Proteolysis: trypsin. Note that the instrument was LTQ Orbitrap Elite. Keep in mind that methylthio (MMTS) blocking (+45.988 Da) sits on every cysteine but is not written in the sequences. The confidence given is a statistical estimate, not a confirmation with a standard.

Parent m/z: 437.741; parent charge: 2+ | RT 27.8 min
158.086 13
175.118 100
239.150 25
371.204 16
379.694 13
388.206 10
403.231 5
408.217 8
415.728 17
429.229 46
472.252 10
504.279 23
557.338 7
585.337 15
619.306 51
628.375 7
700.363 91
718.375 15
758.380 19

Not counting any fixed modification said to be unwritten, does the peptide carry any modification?
Negative.

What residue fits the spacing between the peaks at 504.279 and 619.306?
They sit 115.027 apart, and that matches aspartate (D) (residue mass 115.027).

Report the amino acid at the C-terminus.
Arginine, i.e. R.

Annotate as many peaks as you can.
  175.118 y1
  403.231 y3
  504.279 y4
  619.306 y5
  388.206 y6++
  371.204 b3
  472.252 b4
  585.337 b5
  700.363 b6
  758.380 y6-NH3
  379.694 y6-NH3++
  239.150 b2-NH3
  557.338 a5
  429.229 parent-NH3++

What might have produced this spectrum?
VRDTIDR
Estimated confidence: firm
Alternative assignments: none close

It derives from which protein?
TPR_REGION domain-containing protein (HPBE_LOCUS20310, A0A183GDI4), residues 649 to 655 (not unique: other genes encoding it, 5).